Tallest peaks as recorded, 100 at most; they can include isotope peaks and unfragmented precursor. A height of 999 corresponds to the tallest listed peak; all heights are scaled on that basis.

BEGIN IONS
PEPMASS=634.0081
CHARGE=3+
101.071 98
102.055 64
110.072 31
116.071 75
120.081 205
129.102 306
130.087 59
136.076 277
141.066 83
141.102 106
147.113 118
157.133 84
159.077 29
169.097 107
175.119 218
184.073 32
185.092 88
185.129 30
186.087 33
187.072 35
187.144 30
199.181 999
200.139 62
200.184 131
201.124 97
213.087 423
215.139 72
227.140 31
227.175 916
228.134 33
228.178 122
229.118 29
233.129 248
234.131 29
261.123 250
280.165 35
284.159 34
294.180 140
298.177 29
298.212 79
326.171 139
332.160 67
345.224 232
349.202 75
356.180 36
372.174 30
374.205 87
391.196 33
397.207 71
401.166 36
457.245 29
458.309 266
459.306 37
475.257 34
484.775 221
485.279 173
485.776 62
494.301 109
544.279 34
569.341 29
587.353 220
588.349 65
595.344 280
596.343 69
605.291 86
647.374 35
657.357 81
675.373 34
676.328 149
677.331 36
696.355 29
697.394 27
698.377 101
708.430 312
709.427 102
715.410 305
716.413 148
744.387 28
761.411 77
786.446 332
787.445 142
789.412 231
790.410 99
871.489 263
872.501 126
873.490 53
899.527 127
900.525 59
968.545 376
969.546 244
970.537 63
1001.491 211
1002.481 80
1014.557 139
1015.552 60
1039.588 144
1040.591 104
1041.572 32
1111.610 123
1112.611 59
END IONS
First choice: KFDVDALPDLAQELGIR
Posterior probability: 99%
Modified residues: none
Error: -4.1 ppm
Share of listed intensity explained: 33%
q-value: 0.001
Taxon: Neurospora crassa
Cleavage: one end was not made by the enzyme
Order not fixed by the main ion series: K1-D3, V4-D5, G15-I16
Peaks accounted for:
101.071 → immonium Q
102.055 → immonium E
120.081 → immonium F
175.119 → y1+
294.180 → y5++
326.171 → internal-LPD
345.224 → y3+
349.202 → y6-H2O++
391.196 → b3+
397.207 → internal-DALP
401.166 → internal-DVDA
458.309 → y4+
569.341 → y5-H2O+
587.353 → y5+
605.291 → b5+
676.328 → b6+
677.331 → b6+ iso1
697.394 → y6-H2O+
698.377 → y6-NH3+
715.410 → y6+
716.413 → y6+ iso1
786.446 → y7+
787.445 → y7+ iso1
789.412 → b7+
790.410 → b7+ iso1
899.527 → y8+
900.525 → y8+ iso1
1001.491 → b9+
1014.557 → y9+
1015.552 → y9+ iso1
1111.610 → y10+
1112.611 → y10+ iso1

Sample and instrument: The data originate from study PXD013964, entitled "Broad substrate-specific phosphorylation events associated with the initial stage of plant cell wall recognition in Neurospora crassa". The specimen is from Neurospora crassa. Protease used: trypsin. Spectra from Q Exactive.